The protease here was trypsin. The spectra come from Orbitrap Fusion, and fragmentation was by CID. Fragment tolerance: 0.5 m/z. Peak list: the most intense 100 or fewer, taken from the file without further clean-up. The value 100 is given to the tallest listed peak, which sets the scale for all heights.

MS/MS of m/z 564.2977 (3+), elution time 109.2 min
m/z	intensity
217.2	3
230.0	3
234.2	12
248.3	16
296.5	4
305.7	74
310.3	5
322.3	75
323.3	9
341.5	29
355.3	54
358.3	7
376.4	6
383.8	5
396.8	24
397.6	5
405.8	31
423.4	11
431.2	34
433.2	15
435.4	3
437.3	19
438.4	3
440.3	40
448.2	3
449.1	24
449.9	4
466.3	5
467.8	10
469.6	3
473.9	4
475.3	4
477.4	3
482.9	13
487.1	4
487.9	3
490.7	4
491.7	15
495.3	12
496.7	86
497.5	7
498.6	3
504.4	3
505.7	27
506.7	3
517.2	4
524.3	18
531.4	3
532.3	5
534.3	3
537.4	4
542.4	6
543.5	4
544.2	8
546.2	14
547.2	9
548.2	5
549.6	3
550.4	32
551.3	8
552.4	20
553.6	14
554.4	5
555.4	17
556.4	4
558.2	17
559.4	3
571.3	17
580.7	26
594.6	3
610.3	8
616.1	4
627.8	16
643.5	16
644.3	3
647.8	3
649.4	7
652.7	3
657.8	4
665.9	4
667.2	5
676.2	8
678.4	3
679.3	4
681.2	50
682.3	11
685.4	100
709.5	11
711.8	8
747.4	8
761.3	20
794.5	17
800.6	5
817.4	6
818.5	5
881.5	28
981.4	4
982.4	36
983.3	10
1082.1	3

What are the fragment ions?
y2 +FR (322.3); y3 +D (437.3); y4 +L (550.4); y5 +M (681.2); y5++ (341.5); y6 +L (794.5); y7 +S (881.5); y8 +T (982.4); y8++ (491.7); b2 +[TMT6plex]-AG (358.3); b3 +H (495.3); b3++ (248.3); b4 +D (610.3); b4++ (305.7); b5 +V (709.5); b5++ (355.3); b6++ +T (405.8); b7++ +S (449.1); b8++ +L (505.7); b9++ +M (571.3); b10++ +L (627.8); b11++ +D (685.4); b6-H2O++ (396.8); b7-H2O++ (440.3); y3 isotope (438.4); y4 isotope (551.3); y5 isotope (682.3); y8 isotope (983.3)

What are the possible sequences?
[TMT6plex]-AGHDVTSLMLDFR
Probability correct: 0.99

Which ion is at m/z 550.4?
The ion y4 gives the peak at m/z 550.4; it corresponds to the last 4 residues (LDFR), charge 1+.

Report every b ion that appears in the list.
b2, b3, b4, b5, b6, b7, b8, b9, b10 and b11.